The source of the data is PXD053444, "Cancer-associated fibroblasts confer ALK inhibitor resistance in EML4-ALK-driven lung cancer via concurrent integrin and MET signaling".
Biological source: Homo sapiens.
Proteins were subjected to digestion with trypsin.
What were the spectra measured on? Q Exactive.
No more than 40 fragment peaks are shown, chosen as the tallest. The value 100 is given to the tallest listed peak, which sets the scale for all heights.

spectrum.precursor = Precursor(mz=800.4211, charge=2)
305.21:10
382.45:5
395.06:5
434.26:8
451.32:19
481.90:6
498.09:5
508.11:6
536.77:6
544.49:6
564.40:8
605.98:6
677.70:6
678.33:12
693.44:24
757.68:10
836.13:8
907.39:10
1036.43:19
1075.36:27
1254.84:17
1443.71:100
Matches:
1) [TMTpro]-EEDNDEIK[TMTpro] - high
Chemical formula: C55[13C]14H112N12[15N]4O26 | Precursor mass error: -0.5 ppm | Backbone bonds with an ion: 5 of 7 | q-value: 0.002 | Protein match: Cysteine and histidine-rich domain-containing protein 1 (CHORDC1, Q9UHD1) | Taxon: Homo sapiens | Observed mass: 1598.828 Da | Order taken from the database: E2-D3, N4-D5
Labelled peaks:
305.21: whole tag
434.26: b1
451.32: y1
564.40: y2
678.33: b3
693.44: y3
907.39: b5
1036.43: b6